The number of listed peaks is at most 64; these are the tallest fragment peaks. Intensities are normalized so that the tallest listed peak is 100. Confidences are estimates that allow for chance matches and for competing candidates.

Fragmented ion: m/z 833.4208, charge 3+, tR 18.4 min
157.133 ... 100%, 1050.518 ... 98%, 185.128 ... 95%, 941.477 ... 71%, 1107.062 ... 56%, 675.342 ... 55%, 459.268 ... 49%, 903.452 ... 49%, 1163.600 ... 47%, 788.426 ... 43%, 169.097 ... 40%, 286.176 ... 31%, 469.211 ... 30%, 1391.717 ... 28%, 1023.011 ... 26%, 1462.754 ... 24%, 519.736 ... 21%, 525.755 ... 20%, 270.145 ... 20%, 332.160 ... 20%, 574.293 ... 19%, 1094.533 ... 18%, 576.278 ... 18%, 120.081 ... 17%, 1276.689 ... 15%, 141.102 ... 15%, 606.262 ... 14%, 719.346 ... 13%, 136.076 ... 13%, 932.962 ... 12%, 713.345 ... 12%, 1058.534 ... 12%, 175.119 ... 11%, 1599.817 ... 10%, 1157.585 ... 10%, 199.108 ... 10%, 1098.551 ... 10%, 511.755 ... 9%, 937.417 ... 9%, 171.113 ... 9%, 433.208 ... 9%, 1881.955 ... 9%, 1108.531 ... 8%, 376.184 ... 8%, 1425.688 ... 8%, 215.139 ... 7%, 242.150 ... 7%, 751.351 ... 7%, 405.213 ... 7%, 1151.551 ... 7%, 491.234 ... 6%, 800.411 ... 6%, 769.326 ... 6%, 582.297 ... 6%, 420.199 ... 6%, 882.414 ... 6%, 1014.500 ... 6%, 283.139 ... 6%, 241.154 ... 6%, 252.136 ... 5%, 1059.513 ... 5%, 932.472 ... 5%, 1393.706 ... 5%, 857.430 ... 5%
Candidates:
* AITPAYPANHADIIFDITDGNLR	0.90
Modifications: none; Chemical formula: C112H172N30O35; Calculated mass: 2497.2601 Da; Precursor mass error: -7.8 ppm; Share of listed intensity explained: 82%; Bonds covered: 18 of 22; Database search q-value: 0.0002; Stretches of unproven order: A1-I2, P7-A8, G20-L22
Annotation:
157.133 ... 100% a2, 1050.518 ... 98% y9, 185.128 ... 95% b2, 941.477 ... 71% y17^2, 1107.062 ... 56% y20^2, 675.342 ... 55% y6, 459.268 ... 49% y4, 903.452 ... 49% y8, 1163.600 ... 47% y10, 788.426 ... 43% y7, 169.097 ... 40% PA internal, 286.176 ... 31% b3, 469.211 ... 30% n/a, 1391.717 ... 28% y12, 1023.011 ... 26% y18^2, 1462.754 ... 24% y13, 519.736 ... 21% n/a, 525.755 ... 20% n/a, 270.145 ... 20% TPA internal, 332.160 ... 20% PAY internal, 574.293 ... 19% y5, 1094.533 ... 18% n/a, 576.278 ... 18% n/a, 120.081 ... 17% Imm-F, 1276.689 ... 15% y11, 141.102 ... 15% PA-28 internal, 606.262 ... 14% PANHAD internal, 719.346 ... 13% n/a, 136.076 ... 13% Imm-Y, 932.962 ... 12% y17-17^2, 713.345 ... 12% n/a, 1058.534 ... 12% y19^2, 175.119 ... 11% y1, 1599.817 ... 10% y14, 1157.585 ... 10% y21^2, 199.108 ... 10% TP internal, 1098.551 ... 10% n/a, 511.755 ... 9% n/a, 937.417 ... 9% n/a, 171.113 ... 9% TP-28 internal, 433.208 ... 9% TPAY internal, 1881.955 ... 9% y17, 1108.531 ... 8% n/a, 376.184 ... 8% IFD internal, 1425.688 ... 8% n/a, 215.139 ... 7% IT internal, 242.150 ... 7% n/a, 751.351 ... 7% n/a, 405.213 ... 7% n/a, 1151.551 ... 7% n/a, 491.234 ... 6% PANHA internal, 800.411 ... 6% y14^2, 769.326 ... 6% n/a, 582.297 ... 6% n/a, 420.199 ... 6% PANH internal, 882.414 ... 6% n/a, 1014.500 ... 6% y18-17^2, 283.139 ... 6% PAN internal, 241.154 ... 6% n/a, 252.136 ... 5% TPA-18 internal, 1059.513 ... 5% n/a, 932.472 ... 5% y17-18^2, 1393.706 ... 5% n/a, 857.430 ... 5% y15^2

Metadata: Conditions of this sample: strain: H9c2. Cleaved with trypsin. MS2 fragmentation method: HCD.